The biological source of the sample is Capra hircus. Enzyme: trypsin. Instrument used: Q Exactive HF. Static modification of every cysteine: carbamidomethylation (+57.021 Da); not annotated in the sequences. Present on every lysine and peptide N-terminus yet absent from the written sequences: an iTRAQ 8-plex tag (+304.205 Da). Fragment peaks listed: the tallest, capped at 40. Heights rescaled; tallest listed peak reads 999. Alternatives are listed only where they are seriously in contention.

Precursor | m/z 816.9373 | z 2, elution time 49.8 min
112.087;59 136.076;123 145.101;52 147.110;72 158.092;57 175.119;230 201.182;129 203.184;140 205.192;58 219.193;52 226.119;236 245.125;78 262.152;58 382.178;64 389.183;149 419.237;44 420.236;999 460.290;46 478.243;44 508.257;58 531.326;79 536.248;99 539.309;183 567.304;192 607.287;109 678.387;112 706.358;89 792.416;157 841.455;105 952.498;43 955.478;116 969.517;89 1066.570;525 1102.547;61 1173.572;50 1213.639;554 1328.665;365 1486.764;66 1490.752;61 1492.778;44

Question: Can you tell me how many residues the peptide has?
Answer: It contains 11 residues.

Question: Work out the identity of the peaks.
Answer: 420.236 = b1, 1213.639 = y10, 1066.570 = y9, 226.119 = PQ internal, 175.119 = y1, 567.304 = b2, 539.309 = a2, 792.416 = b4, 389.183 = PQY internal, 136.076 = immonium Y, 955.478 = b5, 678.387 = y6, 607.287 = PQYFA internal, 841.455 = y7, 536.248 = FPQY internal, 706.358 = PQYFAV internal, 969.517 = y8, 531.326 = y5, 245.125 = y2-NH3, 382.178 = YFA internal, 1102.547 = b6, 112.087 = immonium R-NH3, 262.152 = y2, 158.092 = y1-NH3, 1173.572 = b7, 460.290 = y4, 952.498 = y8-NH3

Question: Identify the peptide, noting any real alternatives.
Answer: DFPQYFAVVSR
Conf.: almost certain

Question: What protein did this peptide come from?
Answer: Ankyrin 2 (ANK2, A0A452F4F3), residues 1127 to 1137; the same sequence is also encoded elsewhere (other genes: 11).

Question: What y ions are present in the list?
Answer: y1, y2, y4, y5, y6, y7, y8, y9 and y10.